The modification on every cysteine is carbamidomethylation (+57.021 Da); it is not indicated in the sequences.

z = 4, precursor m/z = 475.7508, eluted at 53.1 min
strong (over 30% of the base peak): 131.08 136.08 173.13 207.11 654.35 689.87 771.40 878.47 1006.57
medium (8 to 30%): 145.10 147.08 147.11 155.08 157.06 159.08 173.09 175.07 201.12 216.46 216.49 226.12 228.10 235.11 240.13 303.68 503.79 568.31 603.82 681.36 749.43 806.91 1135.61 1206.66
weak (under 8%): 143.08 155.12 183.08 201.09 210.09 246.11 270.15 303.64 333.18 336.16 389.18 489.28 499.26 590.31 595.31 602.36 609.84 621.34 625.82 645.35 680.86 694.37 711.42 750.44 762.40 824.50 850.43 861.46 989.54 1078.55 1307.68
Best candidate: LSSAYATAEKEFLRGEK (99%)
Mods: none
Theoretical neutral mass: 1898.9738 Da
Error: +0.2 ppm
Source protein: Probable nitronate monooxygenase (fabK, A0AAX1K2D7)
Location: 236-252
Measured neutral mass: 1898.974 Da
Order not shown by the fragments: L1-S2, G15-E16
Identified fragments: 131.08 internal SA-CO, 136.08 imm Y, 145.10 internal AT-CO, 147.08 internal SS-CO, 147.11 y1+, 155.08 internal AT-H2O, 157.06 internal SS-H2O, 159.08 internal SA, 173.09 internal AT, 173.13 a2+, 175.07 internal SS, 183.08 internal AE-H2O, 201.09 internal AE, 201.12 b2+, 207.11 internal AY-CO, 228.10 internal SSA-H2O, 235.11 internal AY, 246.11 internal SSA, 270.15 b3-H2O+, 333.18 y3+, 336.16 internal YAT, 489.28 y4+, 503.79 y8++, 568.31 y9++, 595.31 y10-NH3++, 602.36 y5+, 603.82 y10++, 645.35 y11-H2O++, 654.35 y11++, 680.86 y12-H2O++, 681.36 y12-NH3++, 689.87 y12++, 749.43 y6+, 762.40 y13-H2O++, 771.40 y13++, 806.91 y14++, 850.43 y15++, 878.47 y7+, 989.54 y8-NH3+, 1006.57 y8+, 1135.61 y9+, 1206.66 y10+, 1307.68 y11+

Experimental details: Species: Streptococcus mutans serotype C. Enzyme: trypsin. The instrument was Q Exactive HF.